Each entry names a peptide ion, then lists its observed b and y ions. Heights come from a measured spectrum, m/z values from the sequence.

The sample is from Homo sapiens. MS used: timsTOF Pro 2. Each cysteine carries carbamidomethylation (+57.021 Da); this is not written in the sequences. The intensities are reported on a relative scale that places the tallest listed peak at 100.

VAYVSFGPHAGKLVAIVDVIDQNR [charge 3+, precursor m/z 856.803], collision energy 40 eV
289.162 (13.5) "y2"
334.176 (44.7) "b3"
417.220 (57.7) "y3"
433.245 (12.0) "b4"
520.277 (10.1) "b5"
532.247 (11.5) "y4"
536.293 (20.2) "y9 2+"
607.819 (4.8) "b12 2+"
621.346 (11.5) "y11 2+"
645.331 (51.9) "y5"
664.362 (10.6) "b13 2+"
667.345 (34.6) "b6"
713.896 (35.6) "b14 2+"
724.366 (11.5) "b7"
744.400 (35.6) "y6"
749.414 (27.4) "b15 2+"
770.446 (11.1) "y14 2+"
805.965 (12.0) "y15 2+"
855.490 (34.6) "b17 2+"
859.427 (100.0) "y7"
913.004 (6.7) "b18 2+"
923.021 (28.9) "y17 2+"
951.531 (5.3) "y18 2+"
958.478 (20.7) "b9"
958.495 (75.0) "y8"
962.538 (4.8) "b19 2+"
1025.066 (6.2) "y19 2+"
1029.515 (4.8) "b10"
1068.582 (49.0) "y20 2+"
1071.579 (18.3) "y9"
1086.537 (4.8) "b11"
1118.116 (23.6) "y21 2+"
1142.616 (26.4) "y10"
1199.647 (22.6) "y22 2+"
1241.685 (23.6) "y11"
1327.716 (10.6) "b13"
1497.821 (20.7) "b15"
1539.885 (5.3) "y14"
1610.905 (13.9) "b16"

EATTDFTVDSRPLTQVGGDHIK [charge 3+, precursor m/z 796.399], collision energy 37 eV
201.087 (26.3) "b2"
302.135 (63.1) "b3"
397.256 (23.2) "y3"
403.182 (55.8) "b4"
427.230 (47.4) "y8 2+"
477.754 (46.3) "y9 2+"
518.209 (28.4) "b5"
569.304 (42.1) "y5"
626.326 (76.9) "y6"
660.873 (31.6) "y12 2+"
665.278 (10.5) "b6"
704.389 (84.2) "y13 2+"
725.394 (13.7) "y7"
761.902 (81.1) "y14 2+"
766.325 (13.7) "b7"
811.436 (25.3) "y15 2+"
853.453 (10.5) "y8"
861.960 (86.3) "y16 2+"
935.495 (100.0) "y17 2+"
993.008 (46.3) "y18 2+"
1043.532 (77.9) "y19 2+"
1094.056 (10.5) "y20 2+"
1164.637 (53.7) "y11"

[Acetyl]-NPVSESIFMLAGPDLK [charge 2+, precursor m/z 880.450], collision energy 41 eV
353.182 (49.1) "b3"
375.224 (67.9) "y3"
440.214 (46.4) "b4"
472.277 (100.0) "y4"
1231.603 (41.1) "b11"
1288.624 (8.9) "b12"
1385.677 (39.3) "b13"
1407.719 (25.0) "y13"
1613.788 (42.8) "b15"

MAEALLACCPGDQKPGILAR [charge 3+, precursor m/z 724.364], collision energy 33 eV
403.165 (48.3) "b4"
516.249 (65.2) "b5"
576.330 (100.0) "y11 2+"
626.398 (11.2) "y6"
629.333 (41.6) "b6"
656.346 (52.8) "y12 2+"
736.361 (54.0) "y13 2+"
754.493 (11.2) "y7"
771.879 (31.5) "y14 2+"
828.421 (38.2) "y15 2+"
882.552 (12.4) "y8"
884.964 (29.2) "y16 2+"
920.482 (12.4) "y17 2+"
985.003 (36.0) "y18 2+"
1054.600 (32.6) "y10"
1151.653 (54.0) "y11"
1311.684 (24.7) "y12"

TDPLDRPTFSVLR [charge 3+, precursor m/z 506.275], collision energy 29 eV
288.203 (100.0) "y2"
427.219 (36.2) "b4"
488.290 (14.5) "y8 2+"
545.804 (60.9) "y9 2+"
602.346 (60.9) "y10 2+"
621.372 (87.0) "y5"
650.872 (73.9) "y11 2+"

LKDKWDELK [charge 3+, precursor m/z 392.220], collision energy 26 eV
357.213 (14.1) "b3"
389.239 (55.3) "y3"
393.711 (45.9) "b6 2+"
467.237 (25.9) "y7 2+"
504.266 (12.9) "y4"
514.774 (100.0) "b8 2+"
531.285 (68.2) "y8 2+"
690.346 (37.6) "y5"
818.441 (47.1) "y6"
915.457 (14.1) "b7"

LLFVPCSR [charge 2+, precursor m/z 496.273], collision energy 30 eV
227.175 (36.7) "b2"
374.244 (30.0) "b3"
422.182 (36.0) "y3"
519.234 (74.0) "y4"
618.303 (64.6) "y5"
765.371 (100.0) "y6"
878.455 (16.7) "y7"

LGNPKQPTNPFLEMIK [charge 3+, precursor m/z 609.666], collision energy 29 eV
439.246 (100.0) "y7 2+"
475.756 (91.9) "b9 2+"
510.303 (74.2) "b5"
520.280 (24.2) "y4"
597.817 (51.6) "b11 2+"
633.364 (19.4) "y5"
638.362 (64.5) "b6"
735.415 (48.4) "b7"
780.432 (32.3) "y6"
836.462 (38.7) "b8"
857.453 (21.0) "y15 2+"
877.485 (45.2) "y7"
950.505 (16.1) "b9"
991.528 (35.5) "y8"
1189.629 (88.7) "y10"